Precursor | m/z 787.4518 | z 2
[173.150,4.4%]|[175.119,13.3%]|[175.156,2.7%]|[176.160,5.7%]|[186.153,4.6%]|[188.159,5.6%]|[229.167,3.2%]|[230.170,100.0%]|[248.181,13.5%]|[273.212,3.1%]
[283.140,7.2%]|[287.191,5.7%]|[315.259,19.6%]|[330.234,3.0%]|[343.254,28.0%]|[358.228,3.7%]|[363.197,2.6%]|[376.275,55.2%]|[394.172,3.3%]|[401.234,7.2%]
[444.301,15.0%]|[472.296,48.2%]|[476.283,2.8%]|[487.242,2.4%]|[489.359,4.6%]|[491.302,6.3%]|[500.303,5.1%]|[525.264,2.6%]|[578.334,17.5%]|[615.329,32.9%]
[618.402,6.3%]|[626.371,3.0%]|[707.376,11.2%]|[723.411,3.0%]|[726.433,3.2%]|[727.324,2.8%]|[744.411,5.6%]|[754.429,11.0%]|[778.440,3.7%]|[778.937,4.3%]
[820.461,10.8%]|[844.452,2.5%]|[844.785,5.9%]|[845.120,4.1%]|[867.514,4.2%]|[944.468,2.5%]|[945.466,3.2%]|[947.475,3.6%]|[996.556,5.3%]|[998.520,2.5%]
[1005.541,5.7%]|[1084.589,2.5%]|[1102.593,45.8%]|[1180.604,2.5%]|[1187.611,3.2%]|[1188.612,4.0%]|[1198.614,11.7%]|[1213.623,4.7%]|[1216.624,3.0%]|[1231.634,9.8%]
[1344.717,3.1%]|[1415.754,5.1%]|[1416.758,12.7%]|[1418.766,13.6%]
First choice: [TMT6plex]-IEPGQLESDK[TMT6plex]
Match confidence: 90%
Modifications: a TMT 6/10/11-plex tag on the N-terminus and a TMT 6/10/11-plex tag on K10; Theoretical neutral mass: 1572.8765 Da; Matched intensity: 67%; Backbone bonds with an ion: 9 of 9; Protein: Protein kibra (kibra, Q9VFG8); Measured neutral mass: 1572.889 Da
Fragment matches: whole tag (230.170); int PGQ (283.140); a1 (315.259); b1 (343.254); y1 (376.275); a2 (444.301); b2 (472.296); y2 (491.302); int PGQLE (525.264); y3 (578.334); b4 (626.371); y4 (707.376); a5 (726.433); b5 (754.429); prec-H2O^2+ (778.440); prec-NH3^2+ (778.937); y5 (820.461); b6 (867.514); b7 (996.556); y7 (1005.541); y8-H2O (1084.589); y8 (1102.593); b9-H2O (1180.604); b9 (1198.614); y9-H2O (1213.623); y9 (1231.634)

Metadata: Sample origin: Drosophila melanogaster. Experimental condition: run type: fraction series; strain: w1118; material: thorax (skeletal muscle), male; mixed conditions: age 1 week and 8 weeks; fraction: 7. The enzyme used for digestion was trypsin. Instrument and fragmentation method: Orbitrap Fusion, HCD.